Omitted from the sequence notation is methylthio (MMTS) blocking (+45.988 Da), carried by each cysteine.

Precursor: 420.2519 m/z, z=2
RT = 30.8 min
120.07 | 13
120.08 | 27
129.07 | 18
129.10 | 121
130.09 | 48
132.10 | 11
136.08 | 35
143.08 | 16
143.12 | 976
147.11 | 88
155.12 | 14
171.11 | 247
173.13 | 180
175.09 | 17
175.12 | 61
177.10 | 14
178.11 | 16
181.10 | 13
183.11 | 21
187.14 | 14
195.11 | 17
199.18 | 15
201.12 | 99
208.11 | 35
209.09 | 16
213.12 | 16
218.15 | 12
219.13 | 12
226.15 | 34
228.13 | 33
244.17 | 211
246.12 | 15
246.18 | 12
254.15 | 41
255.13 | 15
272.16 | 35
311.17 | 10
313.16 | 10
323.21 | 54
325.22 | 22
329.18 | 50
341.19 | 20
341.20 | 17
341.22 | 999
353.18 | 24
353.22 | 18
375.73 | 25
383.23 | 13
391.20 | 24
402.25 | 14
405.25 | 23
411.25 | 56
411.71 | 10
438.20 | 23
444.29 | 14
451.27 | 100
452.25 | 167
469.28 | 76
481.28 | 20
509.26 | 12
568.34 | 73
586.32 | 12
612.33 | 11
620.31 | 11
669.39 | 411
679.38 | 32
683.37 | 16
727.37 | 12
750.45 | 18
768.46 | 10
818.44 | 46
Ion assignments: 129.10 y1-H2O | 130.09 y1-NH3 | 143.12 a2 | 147.11 y1 | 171.11 b2 | 173.13 VT-CO internal | 183.11 VT-H2O internal | 195.11 PP internal | 201.12 VT internal | 226.15 y2-H2O | 228.13 VQ internal | 244.17 y2 | 254.15 b3-H2O | 272.16 b3 | 311.17 TVQ-H2O internal | 323.21 y3-H2O | 329.18 TVQ internal | 341.22 y3 | 353.22 b4-H2O | 375.73 y7-H2O 2+ | 411.25 precursor-H2O 2+ | 451.27 y4-H2O | 452.25 y4-NH3 | 469.28 y4 | 481.28 b5-H2O | 568.34 y5 | 669.39 y6 | 750.45 y7-H2O | 768.46 y7
Assignment: AVTVQPPK [99%]
Modified residues: none; Monoisotopic mass: 838.4913 Da; Precursor error: -2.4 ppm; Source protein: fructose-bisphosphatase (AXG93_2015s1180, A0A176W444); Position in protein: 78-85; Organism: Marchantia polymorpha; Observed mass: 838.489 Da; Order not fixed by the main ion series: none

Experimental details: Sample source (organism): Marchantia polymorpha. Protein digestion was performed with trypsin. Recorded with HCD fragmentation (instrument: Orbitrap Exploris 480).